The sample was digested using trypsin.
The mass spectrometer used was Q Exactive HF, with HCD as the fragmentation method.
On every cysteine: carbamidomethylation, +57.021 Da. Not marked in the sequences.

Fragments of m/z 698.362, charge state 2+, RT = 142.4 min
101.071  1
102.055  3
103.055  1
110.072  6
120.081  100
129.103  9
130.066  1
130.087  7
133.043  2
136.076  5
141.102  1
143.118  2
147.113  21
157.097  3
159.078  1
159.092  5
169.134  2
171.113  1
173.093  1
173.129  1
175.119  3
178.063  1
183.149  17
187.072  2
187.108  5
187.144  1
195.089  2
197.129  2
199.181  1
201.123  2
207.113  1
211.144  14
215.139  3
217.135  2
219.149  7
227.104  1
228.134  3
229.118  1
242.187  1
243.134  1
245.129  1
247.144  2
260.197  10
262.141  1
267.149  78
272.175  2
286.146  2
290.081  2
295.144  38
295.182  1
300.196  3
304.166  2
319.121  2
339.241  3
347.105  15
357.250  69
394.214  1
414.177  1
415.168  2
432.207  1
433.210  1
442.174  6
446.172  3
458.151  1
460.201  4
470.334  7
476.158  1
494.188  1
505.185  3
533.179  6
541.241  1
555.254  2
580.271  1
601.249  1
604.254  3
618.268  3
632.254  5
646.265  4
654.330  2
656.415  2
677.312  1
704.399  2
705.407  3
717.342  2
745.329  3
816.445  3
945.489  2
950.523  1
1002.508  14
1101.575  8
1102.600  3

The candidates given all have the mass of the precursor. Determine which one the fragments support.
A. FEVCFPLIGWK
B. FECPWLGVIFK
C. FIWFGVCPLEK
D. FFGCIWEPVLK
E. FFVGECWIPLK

Chosen: E (FFVGECWIPLK). Matches among the b and y ions: 1 for A, 1 for B, 1 for C, 4 for D and 12 for E.

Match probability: 99%
Assignments: immonium E at 102.055; immonium F at 120.081; y1-18 at 129.103; y1-17 at 130.087; immonium C(cam) at 133.043; y1 at 147.113; int. VG at 157.097; int. GE-28 at 159.078; immonium W at 159.092; int. IP-28 at 183.149; int. GE at 187.072; int. IP at 211.144; int. FV-28 at 219.149; y2-18 at 242.187; int. FV at 247.144; y2 at 260.197; a2 at 267.149; int. EC at 290.081; b2 at 295.144; int. FVG at 304.166; y3-18 at 339.241; int. GEC at 347.105; y3 at 357.250; b3 at 394.214; int. FVGE at 433.210; int. VGEC at 446.172; int. ECW-18 at 458.151; int. CWI at 460.201; y4 at 470.334; int. ECW at 476.158; int. GECW at 533.179; b5 at 580.271; y5 at 656.415; y6 at 816.445; y7 at 945.489; y8 at 1002.508; y9 at 1101.575